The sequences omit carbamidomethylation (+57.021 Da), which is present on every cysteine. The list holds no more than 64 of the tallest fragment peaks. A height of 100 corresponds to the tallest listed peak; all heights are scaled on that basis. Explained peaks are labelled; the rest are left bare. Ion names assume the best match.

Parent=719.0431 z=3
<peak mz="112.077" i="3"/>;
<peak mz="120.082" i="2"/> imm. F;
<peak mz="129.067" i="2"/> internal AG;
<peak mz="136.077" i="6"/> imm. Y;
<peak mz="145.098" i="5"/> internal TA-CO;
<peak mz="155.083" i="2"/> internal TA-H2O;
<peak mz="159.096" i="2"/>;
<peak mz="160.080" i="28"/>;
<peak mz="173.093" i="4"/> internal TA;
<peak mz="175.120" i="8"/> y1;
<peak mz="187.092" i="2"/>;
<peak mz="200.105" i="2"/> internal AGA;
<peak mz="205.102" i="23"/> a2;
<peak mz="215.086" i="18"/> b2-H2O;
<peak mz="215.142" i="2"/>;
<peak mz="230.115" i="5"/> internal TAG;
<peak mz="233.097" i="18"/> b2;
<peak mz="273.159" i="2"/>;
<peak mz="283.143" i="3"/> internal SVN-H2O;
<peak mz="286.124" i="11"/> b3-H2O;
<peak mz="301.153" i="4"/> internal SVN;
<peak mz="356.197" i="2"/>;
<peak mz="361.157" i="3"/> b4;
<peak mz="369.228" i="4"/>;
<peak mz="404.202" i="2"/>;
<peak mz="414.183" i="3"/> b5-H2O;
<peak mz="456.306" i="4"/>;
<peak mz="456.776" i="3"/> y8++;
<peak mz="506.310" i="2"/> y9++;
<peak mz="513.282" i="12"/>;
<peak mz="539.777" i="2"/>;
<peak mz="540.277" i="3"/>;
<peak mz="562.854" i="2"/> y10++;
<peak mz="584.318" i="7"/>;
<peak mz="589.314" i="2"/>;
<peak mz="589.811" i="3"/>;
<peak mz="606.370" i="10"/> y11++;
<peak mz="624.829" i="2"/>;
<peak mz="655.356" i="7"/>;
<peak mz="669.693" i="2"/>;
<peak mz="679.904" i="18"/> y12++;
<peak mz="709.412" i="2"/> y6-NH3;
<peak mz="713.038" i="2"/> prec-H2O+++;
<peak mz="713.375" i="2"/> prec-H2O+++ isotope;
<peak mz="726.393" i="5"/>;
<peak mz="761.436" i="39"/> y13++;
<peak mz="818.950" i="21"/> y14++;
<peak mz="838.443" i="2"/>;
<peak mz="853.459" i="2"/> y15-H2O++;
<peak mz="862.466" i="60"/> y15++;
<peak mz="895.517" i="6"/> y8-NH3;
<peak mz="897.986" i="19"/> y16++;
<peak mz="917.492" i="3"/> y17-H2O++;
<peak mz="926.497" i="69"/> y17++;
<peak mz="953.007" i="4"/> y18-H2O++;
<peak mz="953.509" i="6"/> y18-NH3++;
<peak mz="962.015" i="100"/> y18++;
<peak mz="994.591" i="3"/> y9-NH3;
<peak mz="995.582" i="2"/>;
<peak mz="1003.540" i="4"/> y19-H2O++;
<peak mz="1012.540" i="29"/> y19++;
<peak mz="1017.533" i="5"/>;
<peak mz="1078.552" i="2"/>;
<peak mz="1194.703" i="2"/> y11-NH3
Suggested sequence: MTAGASDYFSLVSVNRPALR, high, 99%
Mods: none | Formula: C94H151N27O29S | Mass error: +8.5 ppm | Share of listed intensity explained: 83% | Measured neutral mass: 2154.107 Da | Residues whose order the peaks leave open: S13-L19

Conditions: Origin (species): Homo sapiens. Fragmented by HCD.